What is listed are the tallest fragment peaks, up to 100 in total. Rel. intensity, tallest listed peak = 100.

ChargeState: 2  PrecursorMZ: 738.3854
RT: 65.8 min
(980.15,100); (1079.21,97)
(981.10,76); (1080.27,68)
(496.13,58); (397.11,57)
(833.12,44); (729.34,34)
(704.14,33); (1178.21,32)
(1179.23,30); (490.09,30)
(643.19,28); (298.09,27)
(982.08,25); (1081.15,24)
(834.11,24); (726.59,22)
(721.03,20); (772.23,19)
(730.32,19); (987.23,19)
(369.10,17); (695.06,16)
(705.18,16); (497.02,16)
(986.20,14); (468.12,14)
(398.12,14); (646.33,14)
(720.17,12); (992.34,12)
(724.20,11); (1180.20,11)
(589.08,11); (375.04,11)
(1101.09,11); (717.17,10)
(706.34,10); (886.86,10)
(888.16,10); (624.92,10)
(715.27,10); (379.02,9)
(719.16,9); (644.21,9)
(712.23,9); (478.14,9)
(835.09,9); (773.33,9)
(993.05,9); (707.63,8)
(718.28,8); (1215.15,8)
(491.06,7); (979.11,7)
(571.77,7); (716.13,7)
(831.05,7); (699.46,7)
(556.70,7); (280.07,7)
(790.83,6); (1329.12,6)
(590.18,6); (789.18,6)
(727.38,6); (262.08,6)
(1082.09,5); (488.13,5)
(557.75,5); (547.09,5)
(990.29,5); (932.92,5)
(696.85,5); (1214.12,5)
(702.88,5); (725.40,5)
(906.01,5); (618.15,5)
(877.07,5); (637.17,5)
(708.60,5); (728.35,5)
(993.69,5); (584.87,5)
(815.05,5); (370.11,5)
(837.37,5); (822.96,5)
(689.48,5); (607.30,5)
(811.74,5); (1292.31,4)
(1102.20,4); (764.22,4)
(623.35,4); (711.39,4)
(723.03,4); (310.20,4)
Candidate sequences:
1. SPIVVFEDVDLDK (0.95)
Modified residues: none
Calculated monoisotopic mass: 1474.7555 Da
Precursor error: +0.5 ppm
Matched intensity: 59%
Precursor neutral mass: 1474.756 Da
Stretches of unproven order: S1-P2, D12-K13
Ions assigned:
y2: 262.08
b3-H2O: 280.07
b3: 298.09
a4: 369.10
y3: 375.04
b4-H2O: 379.02
b4: 397.11
b4 iso1: 398.12
a5: 468.12
b5-H2O: 478.14
y4: 490.09
y4 iso1: 491.06
b5: 496.13
b5 iso1: 497.02
y5: 589.08
b6: 643.19
b6 iso1: 644.21
y11(2+): 646.33
y6: 704.14
y6 iso1: 705.18
precursor-H2O(2+): 729.34
b7: 772.23
b7 iso1: 773.33
y7: 833.12
y7 iso1: 834.11
y8: 980.15
y8 iso1: 981.10
b9: 986.20
y9: 1079.21
y9 iso1: 1080.27

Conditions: The proteins had been digested by trypsin. Fragment ions were generated by CID. Low-resolution MS/MS; allow 0.5 m/z on fragment masses.